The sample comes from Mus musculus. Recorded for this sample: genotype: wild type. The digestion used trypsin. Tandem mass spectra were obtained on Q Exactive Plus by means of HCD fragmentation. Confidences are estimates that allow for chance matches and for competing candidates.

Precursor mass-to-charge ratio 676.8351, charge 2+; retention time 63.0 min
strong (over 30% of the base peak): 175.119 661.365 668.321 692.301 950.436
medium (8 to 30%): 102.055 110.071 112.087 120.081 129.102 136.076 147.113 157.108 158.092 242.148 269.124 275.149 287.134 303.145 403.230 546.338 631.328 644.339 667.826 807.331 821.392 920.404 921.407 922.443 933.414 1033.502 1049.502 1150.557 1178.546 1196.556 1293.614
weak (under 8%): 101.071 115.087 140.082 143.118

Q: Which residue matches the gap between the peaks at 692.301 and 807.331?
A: The residue matching the gap of 115.030 is aspartate (D), residue mass 115.027.

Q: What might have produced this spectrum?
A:
1. RYLIDC[+57.0215]EVER - very strong, 99%

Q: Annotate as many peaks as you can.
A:
prec-17^2: 668.321
y(1): 175.119
b(5): 661.365
y(5): 692.301
b(7): 950.436
y(9): 1196.556
b(9): 1178.546
imm. Y: 136.076
y(3): 403.230
y(1)-18: 157.108
imm. R-17: 112.087
y(8): 1033.502
a(7): 922.443
y(6): 807.331
b(5)-17: 644.339
a(9): 1150.557
b(8): 1049.502
y(1)-17: 158.092
imm. E: 102.055
b(4): 546.338
prec-18^2: 667.826
y(7): 920.404
y(2)-17: 287.134
b(6): 821.392
b(7)-17: 933.414
b(2)-17: 303.145

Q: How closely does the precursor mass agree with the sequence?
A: theoretical_mz=676.8350; error=+0.2 ppm.

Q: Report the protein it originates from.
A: Glutamate receptor 3 (Gria3, Q9Z2W9), residues 210 to 219.